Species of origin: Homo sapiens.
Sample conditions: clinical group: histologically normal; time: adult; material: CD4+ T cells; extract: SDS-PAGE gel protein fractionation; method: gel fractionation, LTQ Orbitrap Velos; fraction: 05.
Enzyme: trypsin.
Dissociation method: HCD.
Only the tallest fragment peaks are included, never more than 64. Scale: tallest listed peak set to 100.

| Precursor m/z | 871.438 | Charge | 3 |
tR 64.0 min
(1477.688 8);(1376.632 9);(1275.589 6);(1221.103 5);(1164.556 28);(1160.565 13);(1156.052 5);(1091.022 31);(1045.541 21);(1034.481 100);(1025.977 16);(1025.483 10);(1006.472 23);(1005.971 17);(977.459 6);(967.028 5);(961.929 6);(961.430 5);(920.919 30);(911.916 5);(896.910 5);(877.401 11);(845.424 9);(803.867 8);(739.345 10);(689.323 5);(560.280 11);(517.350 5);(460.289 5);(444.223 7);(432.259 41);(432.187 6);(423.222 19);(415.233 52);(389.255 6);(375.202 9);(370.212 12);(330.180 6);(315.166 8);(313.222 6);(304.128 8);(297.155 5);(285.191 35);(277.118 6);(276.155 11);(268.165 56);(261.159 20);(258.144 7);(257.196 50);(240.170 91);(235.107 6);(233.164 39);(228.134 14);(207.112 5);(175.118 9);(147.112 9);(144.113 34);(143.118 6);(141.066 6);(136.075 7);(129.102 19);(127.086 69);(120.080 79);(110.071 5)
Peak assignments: 147.11 = y1 +K; 276.16 = y2 +E; 423.22 = y3 +F; 560.28 = y4 +H; 689.32 = y5 +E; 845.42 = y6 +R; 1045.54 = y8 +SL; 1160.57 = y9 +D; 1275.59 = y10 +D; 1376.63 = y11 +T; 1477.69 = y12 +T; 739.35 = y12++; 803.87 = y13++ +E; 877.40 = y14++ +F; 920.92 = y15++ +S; 977.46 = y16++ +L; 1005.97 = y17++ +G; 1034.48 = y18++ +G; 1091.02 = y19++ +I; 1164.56 = y20++ +F; 1221.10 = y21++ +L; 285.19 = b2 +[Carbamyl]-KL; 432.26 = b3 +F; 129.10 = y1-H2O; 258.14 = y2-H2O; 911.92 = y15-H2O++; 1025.48 = y18-H2O++; 1025.98 = y18-NH3++; 1156.05 = y20-NH3++; 268.17 = b2-NH3; 415.23 = b3-NH3; 144.11 = a1; 257.20 = a2; 207.11 = internal-SF-CO; 228.13 = internal-IGG; 233.16 = internal-LF-CO; 235.11 = internal-SF; 261.16 = internal-LF; 277.12 = internal-FE; 315.17 = internal-GGLS; 375.20 = internal-FIGG; 110.07 = Imm-H; 120.08 = Imm-F; 1006.47 = y17++ isotope
Rank 1: [Carbamyl]-KLFIGGLSFETTDDSLREHFEK
Est. probability: 0.98
Lower-ranked matches: n/a
PTMs: carbamylation on the N-terminus
Formula: C117H178N30O38
Theoretical neutral mass: 2611.2918 Da
Share of listed intensity explained: 77%
Bonds covered: 20 of 21
From protein: Heterogeneous nuclear ribonucleoprotein A3 (HNRNPA3, P51991)
Position in protein: 36-57
Neutral mass: 2611.292 Da
Stretches of unproven order: S15-L16